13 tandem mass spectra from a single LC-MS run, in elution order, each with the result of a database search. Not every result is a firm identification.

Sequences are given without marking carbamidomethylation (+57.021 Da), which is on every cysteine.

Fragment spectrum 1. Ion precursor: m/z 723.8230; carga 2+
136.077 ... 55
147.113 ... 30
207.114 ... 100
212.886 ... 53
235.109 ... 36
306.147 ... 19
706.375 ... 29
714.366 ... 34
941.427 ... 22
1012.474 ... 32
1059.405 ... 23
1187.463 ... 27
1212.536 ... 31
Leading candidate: AYAEAGSEEEQLK, carrying a sodium ion in place of a proton (+21.982 Da) at an undetermined site, 90%
Identified fragments: 207.114 a(2), 136.077 imm. Y, 235.109 b(2), 1012.474 y(9), 1212.536 y(11), 147.113 y(1), 1187.463 b(11), 1059.405 b(10), 941.427 y(8), 306.147 b(3)

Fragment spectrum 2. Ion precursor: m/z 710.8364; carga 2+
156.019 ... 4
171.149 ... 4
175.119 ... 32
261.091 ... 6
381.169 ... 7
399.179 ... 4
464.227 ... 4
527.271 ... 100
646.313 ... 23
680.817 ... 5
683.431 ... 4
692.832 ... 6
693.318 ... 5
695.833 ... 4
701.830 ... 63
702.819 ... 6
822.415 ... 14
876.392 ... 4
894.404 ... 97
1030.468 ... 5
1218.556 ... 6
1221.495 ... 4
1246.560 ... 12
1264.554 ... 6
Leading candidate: no confident match

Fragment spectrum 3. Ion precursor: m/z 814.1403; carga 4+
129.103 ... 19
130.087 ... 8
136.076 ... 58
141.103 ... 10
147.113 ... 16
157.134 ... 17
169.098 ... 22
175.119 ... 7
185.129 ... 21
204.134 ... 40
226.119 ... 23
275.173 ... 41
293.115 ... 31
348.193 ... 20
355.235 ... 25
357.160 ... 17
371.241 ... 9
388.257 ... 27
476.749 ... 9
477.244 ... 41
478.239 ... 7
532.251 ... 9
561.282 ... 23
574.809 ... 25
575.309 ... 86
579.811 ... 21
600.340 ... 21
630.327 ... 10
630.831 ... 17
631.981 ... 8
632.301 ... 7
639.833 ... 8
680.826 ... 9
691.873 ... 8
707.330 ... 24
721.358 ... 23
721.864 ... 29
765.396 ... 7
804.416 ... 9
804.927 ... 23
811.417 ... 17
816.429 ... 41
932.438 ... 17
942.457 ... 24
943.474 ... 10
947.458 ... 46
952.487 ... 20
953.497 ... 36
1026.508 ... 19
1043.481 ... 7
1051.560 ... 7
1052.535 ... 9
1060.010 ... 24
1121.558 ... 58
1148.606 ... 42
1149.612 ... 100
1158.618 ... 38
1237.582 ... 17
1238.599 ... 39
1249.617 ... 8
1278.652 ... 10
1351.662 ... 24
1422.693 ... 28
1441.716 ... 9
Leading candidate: APMQPAQAMHAPQPQQYQQPQMHEQPVR isolated at M+1, 90%
Calculated monoisotopic mass: 3251.5175 Da
Identified fragments: 1121.558 y(9), 136.076 imm. Y, 947.458 y(15)^2, 707.330 b(7)-17, 942.457 y(24)^3, 1060.010 y(17)^2, 561.282 y(9)^2, 169.098 b(2), 357.160 int PMQ, 141.103 a(2), 680.826 y(11)-17^2, 371.241 y(3), 532.251 b(10)^2, 1249.617 y(10), 631.981 y(15)^3, 175.119 y(1), 765.396 y(6)

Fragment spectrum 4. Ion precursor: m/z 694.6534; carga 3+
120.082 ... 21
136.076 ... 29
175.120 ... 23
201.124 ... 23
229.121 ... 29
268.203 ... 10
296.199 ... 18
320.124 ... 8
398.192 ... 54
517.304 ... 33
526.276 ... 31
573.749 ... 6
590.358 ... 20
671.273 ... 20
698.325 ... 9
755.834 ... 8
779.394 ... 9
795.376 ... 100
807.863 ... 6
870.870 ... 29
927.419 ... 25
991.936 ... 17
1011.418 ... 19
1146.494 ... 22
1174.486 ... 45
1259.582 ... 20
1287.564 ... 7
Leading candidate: VEITESGDTGYIPGDHVDR, carrying a sodium ion in place of a proton (+21.982 Da) at an undetermined site, 90%
Identified fragments: 795.376 y(7), 398.192 y(7)^2, 1174.486 b(11), 526.276 y(4), 229.121 b(2), 870.870 y(16)^2, 136.076 imm. Y, 927.419 y(17)^2, 201.124 a(2), 175.120 y(1), 1146.494 a(11), 1259.582 a(12), 1011.418 b(10), 991.936 y(18)^2, 698.325 y(6), 755.834 y(14)^2, 1287.564 b(12)

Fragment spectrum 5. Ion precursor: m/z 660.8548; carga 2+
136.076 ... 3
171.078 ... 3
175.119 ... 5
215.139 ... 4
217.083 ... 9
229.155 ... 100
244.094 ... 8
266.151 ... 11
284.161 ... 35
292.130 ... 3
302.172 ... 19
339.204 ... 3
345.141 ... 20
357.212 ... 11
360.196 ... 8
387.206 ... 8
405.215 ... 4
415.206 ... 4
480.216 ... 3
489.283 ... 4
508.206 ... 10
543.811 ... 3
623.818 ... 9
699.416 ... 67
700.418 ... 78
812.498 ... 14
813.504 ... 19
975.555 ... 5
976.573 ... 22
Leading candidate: TDQYLPLSQVR isolated at M+1, 99%
Calculated monoisotopic mass: 1318.6881 Da
Identified fragments: 700.418 y(6)+i, 699.416 y(6), 345.141 b(3), 813.504 y(7)+i, 812.498 y(7), 508.206 b(4), 217.083 b(2), 175.119 y(1), 975.555 y(8), 405.215 int QYL, 489.283 y(4), 136.076 imm. Y

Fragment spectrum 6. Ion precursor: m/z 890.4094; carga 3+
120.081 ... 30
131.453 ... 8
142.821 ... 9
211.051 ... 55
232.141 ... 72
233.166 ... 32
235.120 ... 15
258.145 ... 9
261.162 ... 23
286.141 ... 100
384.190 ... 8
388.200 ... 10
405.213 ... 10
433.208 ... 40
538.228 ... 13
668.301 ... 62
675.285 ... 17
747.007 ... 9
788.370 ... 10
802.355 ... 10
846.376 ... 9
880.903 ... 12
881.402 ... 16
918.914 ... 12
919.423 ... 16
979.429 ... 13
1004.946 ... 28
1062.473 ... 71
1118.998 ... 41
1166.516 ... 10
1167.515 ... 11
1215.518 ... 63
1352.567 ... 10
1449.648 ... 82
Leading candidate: GDIFLN(deam)GDLHHPHPSFTDGTYDGR, 90%
Calculated monoisotopic mass: 2668.1942 Da
Precursor error: +4.5 ppm
Identified fragments: 286.141 b(3), 1449.648 y(13), 232.141 y(2), 1062.473 y(19)^2, 1215.518 y(11), 668.301 y(6), 1118.998 y(20)^2, 433.208 b(4), 120.081 imm. F, 1004.946 y(18)^2, 919.423 y(16)^2+i, 235.120 int HP, 918.914 y(16)^2, 1352.567 y(12), 405.213 a(4), 258.145 a(3)

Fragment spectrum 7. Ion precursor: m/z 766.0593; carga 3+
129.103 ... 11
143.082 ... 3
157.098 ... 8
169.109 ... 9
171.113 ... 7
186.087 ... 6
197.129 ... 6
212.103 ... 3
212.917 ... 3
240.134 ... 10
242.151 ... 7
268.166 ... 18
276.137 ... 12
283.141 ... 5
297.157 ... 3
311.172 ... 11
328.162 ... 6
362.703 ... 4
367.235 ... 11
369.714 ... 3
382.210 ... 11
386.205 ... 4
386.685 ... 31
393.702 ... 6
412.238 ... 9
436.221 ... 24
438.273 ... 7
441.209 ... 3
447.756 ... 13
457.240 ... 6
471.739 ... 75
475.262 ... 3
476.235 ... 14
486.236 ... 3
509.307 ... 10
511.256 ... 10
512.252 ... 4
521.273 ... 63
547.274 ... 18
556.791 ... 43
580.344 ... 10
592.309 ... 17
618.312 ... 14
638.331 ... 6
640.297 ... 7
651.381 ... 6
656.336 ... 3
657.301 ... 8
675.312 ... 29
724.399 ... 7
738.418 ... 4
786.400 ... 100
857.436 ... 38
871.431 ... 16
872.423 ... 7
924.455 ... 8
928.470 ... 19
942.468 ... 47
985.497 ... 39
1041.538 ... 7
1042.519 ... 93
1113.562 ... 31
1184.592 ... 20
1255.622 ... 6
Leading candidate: W(diox)GVSAAAPVAVAAAGGAAPAAAAEEK, 80%; something unlisted, 20%
Identified fragments: 786.400 y(8), 1042.519 y(12), 942.468 b(10), 985.497 y(11), 857.436 y(9), 1113.562 y(13), 675.312 b(7), 1184.592 y(14), 928.470 y(10), 268.166 int APV, 547.274 y(5), 871.431 b(9), 476.235 y(4), 618.312 y(6), 382.210 int PAAAA, 129.103 y(1)-18, 311.172 int AAAP, 367.235 int PVAV, 509.307 int PVAVAA, 240.134 int AAP, 657.301 b(7)-18, 924.455 b(10)-18, 157.098 int GV, 1041.538 b(11), 242.151 int AVA, 171.113 int VA, 438.273 int PVAVA, 1255.622 y(15), 393.702 y(8)^2, 197.129 int PV, 186.087 int AGG, 143.082 int AA, 297.157 int GAAP

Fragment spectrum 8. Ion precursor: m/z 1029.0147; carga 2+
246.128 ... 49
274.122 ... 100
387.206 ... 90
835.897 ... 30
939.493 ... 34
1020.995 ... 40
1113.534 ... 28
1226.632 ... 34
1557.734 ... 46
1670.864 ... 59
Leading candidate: CLILSDELNHASMIEGVR, 90%
Calculated monoisotopic mass: 2056.0081 Da
Precursor error: +3.3 ppm
Cleavage: one end was not made by the enzyme
Identified fragments: 274.122 b(2), 387.206 b(3), 246.128 a(2), 1557.734 y(14), 1226.632 y(11)

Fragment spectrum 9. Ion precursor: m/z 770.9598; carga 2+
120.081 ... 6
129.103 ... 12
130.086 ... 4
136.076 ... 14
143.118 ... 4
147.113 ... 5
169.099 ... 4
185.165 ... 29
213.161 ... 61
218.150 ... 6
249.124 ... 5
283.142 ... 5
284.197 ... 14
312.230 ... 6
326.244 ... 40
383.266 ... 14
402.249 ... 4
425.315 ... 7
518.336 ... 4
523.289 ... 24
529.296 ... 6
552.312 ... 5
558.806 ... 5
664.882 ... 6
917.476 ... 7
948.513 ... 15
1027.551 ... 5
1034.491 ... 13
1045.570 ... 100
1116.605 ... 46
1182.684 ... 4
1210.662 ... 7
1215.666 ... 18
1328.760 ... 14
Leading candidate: IVLVAPPIADGAALAK plus a sodium ion in place of a proton (+21.982 Da), site not determined, 90%
Identified fragments: 1045.570 y(11), 213.161 b(2), 1116.605 y(12), 326.244 b(3), 185.165 a(2), 523.289 y(11)^2, 1215.666 y(13), 948.513 y(10), 383.266 int VLVA, 1328.760 y(14), 284.197 int LVA, 129.103 y(1)-18, 425.315 b(4), 664.882 y(14)^2, 218.150 y(2), 312.230 int VLV, 147.113 y(1), 558.806 y(12)^2, 1027.551 y(11)-18, 130.086 y(1)-17, 169.099 int AP

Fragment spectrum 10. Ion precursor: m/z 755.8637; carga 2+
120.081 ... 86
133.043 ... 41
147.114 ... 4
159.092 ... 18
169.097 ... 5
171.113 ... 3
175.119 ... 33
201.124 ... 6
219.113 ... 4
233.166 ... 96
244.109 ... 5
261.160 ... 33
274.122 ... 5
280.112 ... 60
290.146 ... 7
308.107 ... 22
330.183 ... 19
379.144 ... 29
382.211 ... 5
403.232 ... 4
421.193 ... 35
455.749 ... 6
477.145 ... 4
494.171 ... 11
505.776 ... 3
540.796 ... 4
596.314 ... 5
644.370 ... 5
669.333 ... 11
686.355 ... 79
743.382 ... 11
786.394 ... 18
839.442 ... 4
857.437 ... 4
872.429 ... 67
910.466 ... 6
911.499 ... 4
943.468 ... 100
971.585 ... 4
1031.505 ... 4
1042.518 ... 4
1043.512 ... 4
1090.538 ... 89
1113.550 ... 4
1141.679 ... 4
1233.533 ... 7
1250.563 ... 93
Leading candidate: FICFADAPWLDR, 99%
Calculated monoisotopic mass: 1509.7075 Da
Precursor error: +3.6 ppm
Cleavage: one end was not made by the enzyme
Identified fragments: 943.468 y(8), 233.166 a(2), 1250.563 y(10), 1090.538 y(9), 120.081 imm. F, 686.355 y(5), 872.429 y(7), 280.112 int CF-28, 133.043 imm. C(cam), 421.193 b(3), 261.160 b(2), 175.119 y(1), 379.144 int CFA, 308.107 int CF, 159.092 imm. W, 669.333 y(5)-17, 494.171 int CFAD, 290.146 y(2), 1233.533 y(10)-17, 169.097 int AP, 274.122 int IC, 219.113 int FA, 403.232 y(3)

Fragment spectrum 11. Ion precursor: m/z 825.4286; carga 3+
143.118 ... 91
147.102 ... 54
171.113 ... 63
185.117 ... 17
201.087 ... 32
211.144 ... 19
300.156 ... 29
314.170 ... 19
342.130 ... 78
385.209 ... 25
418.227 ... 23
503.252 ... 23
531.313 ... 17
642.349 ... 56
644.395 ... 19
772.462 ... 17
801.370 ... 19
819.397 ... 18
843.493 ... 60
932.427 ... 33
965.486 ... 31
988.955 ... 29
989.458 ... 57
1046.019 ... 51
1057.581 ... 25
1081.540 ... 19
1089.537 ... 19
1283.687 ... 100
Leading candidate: AVEAPLYESGATPEDVAQILAEAK isolated at M+2, 90%
Calculated monoisotopic mass: 2471.2431 Da
Identified fragments: 1283.687 y(12), 143.118 a(2), 342.130 int PED, 171.113 b(2), 843.493 y(8), 642.349 y(12)^2, 201.087 int EA, 300.156 b(3), 1057.581 y(10), 385.209 int LAEA, 418.227 y(4), 503.252 int PLYE, 644.395 y(6), 211.144 int PL, 314.170 int LAE, 772.462 y(7), 531.313 y(5)

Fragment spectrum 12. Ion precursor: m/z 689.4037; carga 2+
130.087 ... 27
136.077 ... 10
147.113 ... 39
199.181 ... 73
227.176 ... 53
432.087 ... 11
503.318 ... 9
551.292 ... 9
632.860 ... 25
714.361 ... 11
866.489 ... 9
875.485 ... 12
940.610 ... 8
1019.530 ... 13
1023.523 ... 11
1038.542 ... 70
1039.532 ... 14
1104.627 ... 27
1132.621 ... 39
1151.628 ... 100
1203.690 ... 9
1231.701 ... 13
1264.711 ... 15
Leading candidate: ILLGDILDGSLVK with a sodium ion in place of a proton (+21.982 Da); the site is not settled, 90%
Identified fragments: 1151.628 y(11), 199.181 a(2), 1038.542 y(10), 227.176 b(2), 1132.621 b(11), 147.113 y(1), 1104.627 a(11), 130.087 y(1)-17, 632.860 y(12)^2, 1264.711 y(12), 1231.701 b(12), 1019.530 b(10), 875.485 b(8), 1203.690 a(12), 866.489 y(8), 503.318 y(5)

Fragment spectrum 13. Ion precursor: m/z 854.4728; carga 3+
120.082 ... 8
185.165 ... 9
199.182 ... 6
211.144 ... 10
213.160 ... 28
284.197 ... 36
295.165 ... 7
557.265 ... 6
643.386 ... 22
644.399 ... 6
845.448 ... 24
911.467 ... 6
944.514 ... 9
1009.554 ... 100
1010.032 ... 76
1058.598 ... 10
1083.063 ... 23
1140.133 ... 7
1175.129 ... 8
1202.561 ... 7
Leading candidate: LVALFPVEGSDQILLVSDGGQLIR plus a sodium ion in place of a proton (+21.982 Da), site not determined, 40%; something unlisted, 60%
Identified fragments: 284.197 b(3), 213.160 b(2), 845.448 y(8), 1083.063 y(20)^2, 643.386 y(6), 944.514 y(9), 185.165 a(2), 1175.129 y(22)^2, 120.082 imm. F, 911.467 y(17)^2

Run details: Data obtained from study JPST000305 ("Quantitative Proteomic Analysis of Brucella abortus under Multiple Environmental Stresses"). Taxon: Brucella abortus. Cells were washed, sonicated in lysis buffer, then proteins were reduced, alkylated and trypsin-digested in solution. Nano-LC C18, 195 min gradient, Q Exactive HF, data-dependent top-15 HCD, label-free quantification with Proteome Discoverer/SEQUEST. Sample details: strain: 104-M; material: cells. Proteins were subjected to digestion with trypsin.